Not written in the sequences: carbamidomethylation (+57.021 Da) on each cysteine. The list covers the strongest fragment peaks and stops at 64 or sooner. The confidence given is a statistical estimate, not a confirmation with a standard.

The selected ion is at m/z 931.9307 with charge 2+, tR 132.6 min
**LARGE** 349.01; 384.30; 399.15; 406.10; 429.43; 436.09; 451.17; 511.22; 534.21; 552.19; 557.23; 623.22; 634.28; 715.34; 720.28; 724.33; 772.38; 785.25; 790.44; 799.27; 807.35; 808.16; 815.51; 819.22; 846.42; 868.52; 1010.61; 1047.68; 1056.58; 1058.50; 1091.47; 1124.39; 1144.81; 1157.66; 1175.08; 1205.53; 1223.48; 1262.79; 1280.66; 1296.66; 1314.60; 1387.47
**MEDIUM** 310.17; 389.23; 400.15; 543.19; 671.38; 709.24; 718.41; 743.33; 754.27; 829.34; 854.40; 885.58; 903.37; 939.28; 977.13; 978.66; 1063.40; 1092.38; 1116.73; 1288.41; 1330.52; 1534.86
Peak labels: y3+ +ACR 406.10, y5+ +GA 534.21, y7+ +GE 720.28, y8+ +S 807.35, y11+ +GNL 1091.47, b7+ 772.38, b8+ +G 829.34, b10+ +NL 1056.58, y3-NH3+ 389.23, y9-NH3+ 903.37, b7-H2O+ 754.27, y8+ M+1 808.16, y11+ M+1 1092.38
Match: DQSAWAIGNLSGEGAACR
Est. probability: 0.90
Chemical formula: C76H119N25O28S
Calculated monoisotopic mass: 1861.8377 Da
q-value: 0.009
Measured neutral mass: 1861.847 Da

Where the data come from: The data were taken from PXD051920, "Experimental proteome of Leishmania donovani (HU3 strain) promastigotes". The sample under study is from Leishmania donovani. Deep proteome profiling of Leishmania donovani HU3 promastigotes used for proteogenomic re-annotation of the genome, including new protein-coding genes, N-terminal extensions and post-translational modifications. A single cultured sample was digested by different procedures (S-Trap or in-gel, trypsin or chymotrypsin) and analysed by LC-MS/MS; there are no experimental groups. Sample details: strain: HU3; material: promastigote cells; time: mid-logarithmic growth phase; medium: RPMI with 10% fetal bovine serum and hemin. The digestion used trypsin. Spectrometer: LTQ Orbitrap Velos. Expect fragment mass errors of up to 0.5 m/z.